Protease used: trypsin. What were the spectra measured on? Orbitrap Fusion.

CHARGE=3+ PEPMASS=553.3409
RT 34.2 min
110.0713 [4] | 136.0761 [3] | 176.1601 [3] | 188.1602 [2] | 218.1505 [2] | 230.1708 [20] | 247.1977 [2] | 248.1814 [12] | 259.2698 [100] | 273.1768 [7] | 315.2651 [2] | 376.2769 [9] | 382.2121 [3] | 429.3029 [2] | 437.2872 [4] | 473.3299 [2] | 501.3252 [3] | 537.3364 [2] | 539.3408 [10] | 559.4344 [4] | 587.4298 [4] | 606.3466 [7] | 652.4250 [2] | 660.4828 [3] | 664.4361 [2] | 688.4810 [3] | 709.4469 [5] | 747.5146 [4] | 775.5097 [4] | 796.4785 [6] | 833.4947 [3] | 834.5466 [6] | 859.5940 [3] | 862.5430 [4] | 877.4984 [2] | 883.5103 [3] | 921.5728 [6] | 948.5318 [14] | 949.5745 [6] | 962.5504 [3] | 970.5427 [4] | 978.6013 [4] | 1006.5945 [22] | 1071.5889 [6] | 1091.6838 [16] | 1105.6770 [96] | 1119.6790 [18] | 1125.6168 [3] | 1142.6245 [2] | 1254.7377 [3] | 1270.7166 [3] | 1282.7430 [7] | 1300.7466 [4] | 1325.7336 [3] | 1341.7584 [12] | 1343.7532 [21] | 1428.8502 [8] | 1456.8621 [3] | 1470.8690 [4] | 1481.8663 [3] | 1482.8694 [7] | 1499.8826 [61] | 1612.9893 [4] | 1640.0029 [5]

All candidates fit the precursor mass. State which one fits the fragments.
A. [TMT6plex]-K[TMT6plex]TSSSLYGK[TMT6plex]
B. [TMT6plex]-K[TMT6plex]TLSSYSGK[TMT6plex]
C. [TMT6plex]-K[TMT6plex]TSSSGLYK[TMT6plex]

Candidate C. b and y ions that find a matching peak: 12 for A, 6 for B and 16 for C.

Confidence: 99%
Annotation:
mz,ion
376.2769,y1
539.3408,y2
652.4250,y3
709.4469,y4
796.4785,y5
883.5103,y6
970.5427,y7
1071.5889,y8
587.4298,b1
688.4810,b2
775.5097,b3
862.5430,b4
949.5745,b5
1006.5945,b6
1119.6790,b7
1282.7430,b8
559.4344,a1
660.4828,a2
747.5146,a3
834.5466,a4
978.6013,a6
1091.6838,a7
136.0761,Imm-Y
230.1708,whole tag